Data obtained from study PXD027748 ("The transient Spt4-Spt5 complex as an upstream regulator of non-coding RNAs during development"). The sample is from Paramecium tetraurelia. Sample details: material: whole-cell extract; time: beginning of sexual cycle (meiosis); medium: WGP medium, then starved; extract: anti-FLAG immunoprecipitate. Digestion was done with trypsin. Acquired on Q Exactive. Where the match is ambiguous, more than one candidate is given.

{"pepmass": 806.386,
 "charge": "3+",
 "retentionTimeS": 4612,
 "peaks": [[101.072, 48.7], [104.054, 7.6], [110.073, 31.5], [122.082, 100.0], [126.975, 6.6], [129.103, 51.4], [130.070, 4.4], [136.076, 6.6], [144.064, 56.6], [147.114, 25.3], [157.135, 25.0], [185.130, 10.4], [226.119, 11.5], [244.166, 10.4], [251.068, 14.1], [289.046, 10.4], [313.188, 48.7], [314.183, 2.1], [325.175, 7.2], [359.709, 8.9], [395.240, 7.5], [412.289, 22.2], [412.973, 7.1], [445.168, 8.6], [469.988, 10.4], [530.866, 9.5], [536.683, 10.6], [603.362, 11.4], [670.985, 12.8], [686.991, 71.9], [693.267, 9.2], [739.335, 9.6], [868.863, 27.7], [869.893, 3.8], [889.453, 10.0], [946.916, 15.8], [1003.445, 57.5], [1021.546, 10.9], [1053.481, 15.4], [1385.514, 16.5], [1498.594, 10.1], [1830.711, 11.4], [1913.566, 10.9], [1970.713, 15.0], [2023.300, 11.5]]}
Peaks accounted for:
147.114 y1
1385.514 y11
693.267 y11(2+)
1498.594 y12
868.863 y14(2+)
946.916 y16(2+)
1003.445 y17(2+)
185.130 b2
313.188 b3
129.103 y1-18
157.135 a2
101.072 imm(Q)
104.054 imm(M)
110.073 imm(H)
136.076 imm(Y)
Top hit: LAQVLGVHTIHCSEYDNQMMK, probable, 90%
Modifications: none
Chemical formula: C103H165N29O32S3
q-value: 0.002
Observed mass: 2416.136 Da